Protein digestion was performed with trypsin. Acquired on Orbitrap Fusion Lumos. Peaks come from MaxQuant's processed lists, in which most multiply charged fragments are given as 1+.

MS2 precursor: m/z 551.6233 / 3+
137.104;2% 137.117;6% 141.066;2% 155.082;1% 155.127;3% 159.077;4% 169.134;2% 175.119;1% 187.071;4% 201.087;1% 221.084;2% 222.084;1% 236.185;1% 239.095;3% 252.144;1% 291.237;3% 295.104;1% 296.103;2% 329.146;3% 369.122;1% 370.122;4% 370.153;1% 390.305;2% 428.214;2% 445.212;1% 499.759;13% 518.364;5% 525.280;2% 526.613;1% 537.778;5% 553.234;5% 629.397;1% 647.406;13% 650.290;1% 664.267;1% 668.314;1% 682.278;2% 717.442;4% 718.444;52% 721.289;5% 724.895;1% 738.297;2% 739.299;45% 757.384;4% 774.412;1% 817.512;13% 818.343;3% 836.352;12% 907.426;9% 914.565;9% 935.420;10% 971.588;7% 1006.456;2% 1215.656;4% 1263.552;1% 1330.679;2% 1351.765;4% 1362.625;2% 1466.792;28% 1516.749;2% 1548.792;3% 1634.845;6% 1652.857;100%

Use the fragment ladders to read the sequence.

In neutral form, the 3+ precursor at m/z 551.6233 has a mass of 1651.848 Da.

From the C-terminus, the y series, with water plus one proton (19.018) as its origin:
y1 155.127: +136.109 = K(+8.01)
y2 291.237: +136.110 = K(+8.01)
y3 390.305: +99.068 = V
y4 518.364: +128.059 = Q
y5 647.406: +129.042 = E
y6 718.444: +71.038 = A
y7 817.512: +99.068 = V
y8 914.565: +97.053 = P
y9 971.588: +57.023 = G
y11 1215.656: +244.068 = a gap that could be D + E
y12 1351.765: +136.109 = K(+8.01)
y13 1466.792: +115.027 = D
From the last y ion up to MH+: 186.06 = a gap that could be W, or A + D, or E + G

b-ion ladder, read starting at the N-terminus, from a single proton (1.007):
b(n) 187.071: +186.064 = a gap that could be W, or A + D, or E + G
b(n) 553.234: +366.163 = a gap of unknown composition
b(n) 682.278: +129.044 = E
b(n) 739.299: +57.021 = G
b(n) 836.352: +97.053 = P
b(n) 935.420: +99.068 = V
b(n) 1006.456: +71.036 = A
b(n) 1263.552: +257.096 = a gap that could be E + Q
b(n) 1362.625: +99.073 = V
Difference between MH+ less water and the last b ion: 272.22 = a gap of unknown composition

Across the two ladders, b 553.234 to the complement of y 1215.656: 115.03 = D

That gives (186.064 Da)DK[Label:13C(6)15N(2)]DEGPVAEQVK[Label:13C(6)15N(2)]K[Label:13C(6)15N(2)]; these steps do not settle the rest.

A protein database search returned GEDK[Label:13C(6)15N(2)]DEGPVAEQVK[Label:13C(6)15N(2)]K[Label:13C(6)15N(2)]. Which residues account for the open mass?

- GE: calculated 186.064, observed 186.064
Calculated mass 1651.848 Da; observed 1651.848 Da.

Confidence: 99%
Annotated peaks:
| m/z | ion |
|---|---|
| 1652.857 | prec |
| 718.444 | y6 |
| 739.299 | b7 |
| 1466.792 | y13 |
| 647.406 | y5 |
| 817.512 | y7 |
| 836.352 | b8 |
| 935.420 | b9 |
| 914.565 | y8 |
| 907.426 | a9 |
| 971.588 | y9 |
| 137.117 | y1-H2O |
| 721.289 | b7-H2O |
| 553.234 | b5 |
| 518.364 | y4 |
| 1215.656 | y11 |
| 159.077 | a2 |
| 187.071 | b2 |
| 1351.765 | y12 |
| 155.127 | y1 |
| 818.343 | b8-H2O |
| 291.237 | y2 |
| 329.146 | internal-AEQ |
| 682.278 | b6 |
| 1006.456 | b10 |
| 390.305 | y3 |
| 1362.625 | b13 |
| 428.214 | internal-VAEQ |
| 629.397 | y5-H2O |
| 724.895 | y13-H2O++ |
| 664.267 | b6-H2O |
| 1263.552 | b12 |
| 252.144 | internal-DK[Label:13C(6)15N(2)] |
| 370.153 | b7++ |
| 155.082 | internal-GP |
| 236.185 | internal-VK[Label:13C(6)15N(2)] |
| 201.087 | internal-AE |